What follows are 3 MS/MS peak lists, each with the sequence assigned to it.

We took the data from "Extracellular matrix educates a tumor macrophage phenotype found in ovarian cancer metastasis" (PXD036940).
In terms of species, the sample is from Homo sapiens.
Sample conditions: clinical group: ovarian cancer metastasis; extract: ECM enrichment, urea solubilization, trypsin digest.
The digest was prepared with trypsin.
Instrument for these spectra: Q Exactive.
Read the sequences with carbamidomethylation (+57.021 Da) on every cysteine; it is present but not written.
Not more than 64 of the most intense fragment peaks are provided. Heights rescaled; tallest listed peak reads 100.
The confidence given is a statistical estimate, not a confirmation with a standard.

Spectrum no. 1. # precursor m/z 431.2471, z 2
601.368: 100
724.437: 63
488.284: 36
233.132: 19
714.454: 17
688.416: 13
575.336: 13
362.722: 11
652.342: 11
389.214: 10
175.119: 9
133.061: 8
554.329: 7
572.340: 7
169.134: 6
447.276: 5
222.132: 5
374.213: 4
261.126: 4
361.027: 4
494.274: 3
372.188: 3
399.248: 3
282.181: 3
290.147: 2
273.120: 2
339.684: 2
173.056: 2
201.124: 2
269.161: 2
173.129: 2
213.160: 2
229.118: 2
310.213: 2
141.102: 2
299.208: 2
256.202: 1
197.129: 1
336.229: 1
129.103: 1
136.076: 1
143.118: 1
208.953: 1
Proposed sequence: M(ox)ILVVDR
How sure: firm
Bonds covered: 6 of 6 | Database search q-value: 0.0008 | Source protein: Laminin subunit alpha-4 (LAMA4, Q16363)
Marked peaks: 175.12 y1, 197.13 b2-CH4SO, 213.16 internal-LV, 233.13 a2, 261.13 b2, 273.12 y2-NH3, 290.15 y2, 310.21 b3-CH4SO, 372.19 y3-NH3, 374.21 b3, 389.21 y3, 399.25 parent-CH4SO²⁺, 488.28 y4, 601.37 y5, 714.45 y6

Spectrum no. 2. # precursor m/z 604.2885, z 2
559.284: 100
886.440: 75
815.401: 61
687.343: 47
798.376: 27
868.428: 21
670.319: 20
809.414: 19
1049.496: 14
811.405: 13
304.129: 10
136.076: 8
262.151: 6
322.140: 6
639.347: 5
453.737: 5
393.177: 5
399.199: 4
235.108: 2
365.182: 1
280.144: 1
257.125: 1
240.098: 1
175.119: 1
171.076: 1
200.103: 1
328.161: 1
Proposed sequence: ASYAQQPAESR
How sure: firm
Bonds covered: 7 of 10 | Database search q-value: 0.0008 | Source protein: Basement membrane-specific heparan sulfate proteoglycan core protein (HSPG2, P98160)
Marked peaks: 136.08 Imm-Y, 175.12 y1, 200.10 internal-AQ, 235.11 internal-YA, 257.13 internal-QQ, 262.15 y2, 280.14 y5²⁺, 304.13 b3-H2O, 322.14 b3, 328.16 internal-AQQ, 365.18 a4, 393.18 b4, 399.20 y7-H2O²⁺, 559.28 y5, 670.32 y6-NH3, 687.34 y6, 798.38 y7-NH3, 815.40 y7, 868.43 y8-H2O, 886.44 y8, 1049.50 y9

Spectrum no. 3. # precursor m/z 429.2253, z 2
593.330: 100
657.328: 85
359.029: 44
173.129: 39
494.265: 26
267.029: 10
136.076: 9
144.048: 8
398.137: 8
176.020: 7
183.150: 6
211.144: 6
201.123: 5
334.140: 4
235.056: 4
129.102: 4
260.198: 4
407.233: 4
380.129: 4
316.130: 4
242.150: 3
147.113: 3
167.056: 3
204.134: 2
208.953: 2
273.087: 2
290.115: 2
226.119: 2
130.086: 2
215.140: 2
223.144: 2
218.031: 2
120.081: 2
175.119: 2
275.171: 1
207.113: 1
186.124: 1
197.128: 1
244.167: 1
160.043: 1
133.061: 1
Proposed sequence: SLYSM(ox)IK
How sure: good
Bonds covered: 5 of 6 | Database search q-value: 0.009
Marked peaks: 129.10 y1-H2O, 130.09 y1-NH3, 136.08 Imm-Y, 147.11 y1, 173.13 a2, 201.12 b2, 260.20 y2, 380.13 internal-YSM(ox)-H2O, 398.14 internal-YSM(ox), 407.23 y3, 494.27 y4, 593.33 y5-CH4SO, 657.33 y5